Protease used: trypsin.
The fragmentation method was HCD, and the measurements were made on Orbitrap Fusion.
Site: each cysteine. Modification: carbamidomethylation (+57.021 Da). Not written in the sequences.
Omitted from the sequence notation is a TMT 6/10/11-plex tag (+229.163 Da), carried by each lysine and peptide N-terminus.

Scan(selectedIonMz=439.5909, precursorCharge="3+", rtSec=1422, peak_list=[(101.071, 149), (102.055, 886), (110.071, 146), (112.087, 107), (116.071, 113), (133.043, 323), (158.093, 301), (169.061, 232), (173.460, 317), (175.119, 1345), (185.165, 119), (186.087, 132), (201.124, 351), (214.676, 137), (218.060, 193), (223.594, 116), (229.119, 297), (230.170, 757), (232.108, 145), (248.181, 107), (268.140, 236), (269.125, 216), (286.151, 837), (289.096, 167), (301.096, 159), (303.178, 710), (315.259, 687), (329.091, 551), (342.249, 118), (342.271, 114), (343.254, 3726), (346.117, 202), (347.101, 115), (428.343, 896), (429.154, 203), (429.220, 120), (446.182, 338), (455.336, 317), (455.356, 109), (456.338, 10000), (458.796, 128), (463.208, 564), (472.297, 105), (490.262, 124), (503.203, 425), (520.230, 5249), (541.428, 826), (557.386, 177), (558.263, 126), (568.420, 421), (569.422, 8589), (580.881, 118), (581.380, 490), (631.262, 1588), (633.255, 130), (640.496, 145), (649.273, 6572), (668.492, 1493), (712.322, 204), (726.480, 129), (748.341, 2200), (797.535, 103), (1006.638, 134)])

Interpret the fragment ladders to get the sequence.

The precursor, m/z 439.5909 with charge state 3+, has neutral mass 1315.751 Da.

y-ion series, C-terminus onward, starting at 19.018 (water plus a proton):
y1 175.119: +156.101 = R
y2 303.178: +128.059 = Q
y3 463.208: +160.030 = C(+57.02)
y4 520.230: +57.022 = G
y5 649.273: +129.043 = E
y6 748.341: +99.068 = V
Last y ion to whole peptide (MH+): 568.42 = a gap that this step does not resolve

b ions in order from the N-terminus, measured from a proton (1.007):
b1 343.254: +342.247 = L/I with the terminal +229.16
b2 456.338: +113.084 = L/I
b3 569.422: +113.084 = L/I
b4 668.492: +99.070 = V
b5 797.535: +129.043 = E

Matched peptide: LIIVEGCQR. Calculated mass: 1315.748 Da. Caveat: nothing in these steps tells L from I.

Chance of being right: 0.99
What each peak is: 101.07 (imm(Q)); 102.06 (imm(E)); 112.09 (imm(R-NH3)); 133.04 (imm(C(cam))); 158.09 (y1-NH3); 175.12 (y1); 201.12 (internal-VE-CO); 218.06 (internal-GC); 223.59 (y3-NH3++); 229.12 (internal-VE); 230.17 (whole tag); 232.11 (y3++); 286.15 (y2-NH3); 289.10 (internal-CQ); 303.18 (y2); 315.26 (a1); 329.09 (internal-EGC-H2O); 343.25 (b1); 346.12 (internal-GCQ); 347.10 (internal-EGC); 428.34 (a2); 446.18 (y3-NH3); 456.34 (b2); 463.21 (y3); 503.20 (y4-NH3); 520.23 (y4); 541.43 (a3); 569.42 (b3); 631.26 (y5-H2O); 640.50 (a4); 649.27 (y5); 668.49 (b4); 748.34 (y6); 797.54 (b5)